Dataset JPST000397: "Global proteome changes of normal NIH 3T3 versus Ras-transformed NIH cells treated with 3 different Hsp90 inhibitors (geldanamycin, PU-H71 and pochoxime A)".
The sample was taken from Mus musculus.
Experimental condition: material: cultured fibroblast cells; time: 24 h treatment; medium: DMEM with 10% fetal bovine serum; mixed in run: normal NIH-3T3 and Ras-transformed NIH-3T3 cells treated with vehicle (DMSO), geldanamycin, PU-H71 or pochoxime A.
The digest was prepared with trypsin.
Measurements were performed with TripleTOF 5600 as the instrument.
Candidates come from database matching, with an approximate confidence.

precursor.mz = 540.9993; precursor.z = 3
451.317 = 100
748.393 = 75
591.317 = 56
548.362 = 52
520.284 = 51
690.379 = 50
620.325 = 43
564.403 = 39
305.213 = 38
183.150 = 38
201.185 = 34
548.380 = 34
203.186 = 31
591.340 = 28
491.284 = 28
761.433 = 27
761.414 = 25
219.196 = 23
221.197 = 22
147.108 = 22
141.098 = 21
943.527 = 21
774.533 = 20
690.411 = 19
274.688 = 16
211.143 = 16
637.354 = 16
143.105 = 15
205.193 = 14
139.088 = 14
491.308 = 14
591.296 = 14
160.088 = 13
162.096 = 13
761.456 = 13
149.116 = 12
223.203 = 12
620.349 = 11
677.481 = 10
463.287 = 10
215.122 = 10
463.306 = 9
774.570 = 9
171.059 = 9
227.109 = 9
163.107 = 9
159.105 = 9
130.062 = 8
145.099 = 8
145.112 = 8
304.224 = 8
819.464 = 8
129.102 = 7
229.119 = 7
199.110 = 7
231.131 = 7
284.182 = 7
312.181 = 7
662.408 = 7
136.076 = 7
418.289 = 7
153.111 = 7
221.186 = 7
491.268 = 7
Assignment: (+304.21)-WEQVPLIK(+304.21)
Chance of being right: 99%
Mods: an iTRAQ 8-plex tag on the N-terminus and an iTRAQ 8-plex tag on K8
Molecular formula: C63[13C]14H125N17[15N]2O18
Theoretical neutral mass: 1619.9860 Da
Mass error: -6.1 ppm
Bonds covered: 7 of 7
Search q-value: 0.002
Neutral mass: 1619.976 Da
Fragment annotation: 305.21 (whole tag) | 451.32 (y_1) | 463.31 (a_1) | 491.28 (b_1) | 564.40 (y_2) | 620.33 (b_2) | 677.48 (y_3) | 748.39 (b_3) | 774.53 (y_4)